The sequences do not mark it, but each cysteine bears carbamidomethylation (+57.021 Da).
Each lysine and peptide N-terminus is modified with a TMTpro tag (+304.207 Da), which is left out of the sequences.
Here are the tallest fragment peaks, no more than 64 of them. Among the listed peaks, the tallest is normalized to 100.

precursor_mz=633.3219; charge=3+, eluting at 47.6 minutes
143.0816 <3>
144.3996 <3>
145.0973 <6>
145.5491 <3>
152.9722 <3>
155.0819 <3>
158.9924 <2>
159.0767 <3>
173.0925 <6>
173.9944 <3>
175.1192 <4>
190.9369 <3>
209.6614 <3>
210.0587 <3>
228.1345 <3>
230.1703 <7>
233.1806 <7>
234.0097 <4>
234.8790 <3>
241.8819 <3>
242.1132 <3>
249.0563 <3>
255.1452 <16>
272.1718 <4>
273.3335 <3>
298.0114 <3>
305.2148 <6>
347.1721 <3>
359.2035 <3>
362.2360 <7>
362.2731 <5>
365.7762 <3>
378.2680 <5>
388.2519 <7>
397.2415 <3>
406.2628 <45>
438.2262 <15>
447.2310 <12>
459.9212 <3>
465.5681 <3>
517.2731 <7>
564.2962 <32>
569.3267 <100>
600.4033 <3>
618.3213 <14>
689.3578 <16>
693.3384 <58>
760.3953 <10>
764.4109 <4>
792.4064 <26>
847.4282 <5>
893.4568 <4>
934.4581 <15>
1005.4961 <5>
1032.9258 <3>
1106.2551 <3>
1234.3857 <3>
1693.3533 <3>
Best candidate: GSDEVTASSAATGTSPR, 0.99
Mods: only the fixed ones
Theoretical neutral mass: 1896.9350 Da
Bonds covered: 14 of 16
Taxon: Rattus norvegicus
Measured neutral mass: 1896.944 Da
Stretches of unproven order: S2-D3, G13-T14
Annotated peaks:
* 693.3384 = b4
* 564.2962 = b3
* 792.4064 = b5
* 255.1452 = y2-NH3
* 689.3578 = y7
* 934.4581 = y10
* 618.3213 = y6
* 760.3953 = y8
* 362.2360 = b1
* 517.2731 = y5
* 145.0973 = internal TA-CO
* 173.0925 = internal TA
* 305.2148 = whole tag
* 847.4282 = y9
* 1005.4961 = y11
* 272.1718 = y2
* 175.1192 = y1
* 764.4109 = a5
* 893.4568 = b6
* 155.0819 = internal TA-H2O
* 159.0767 = internal AS
* 359.2035 = y3
* 143.0816 = internal AA

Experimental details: The sample material stems from Rattus norvegicus. The sample: material: whole brain. The digestion used trypsin. Fragmentation by HCD; spectra measured on Orbitrap Fusion.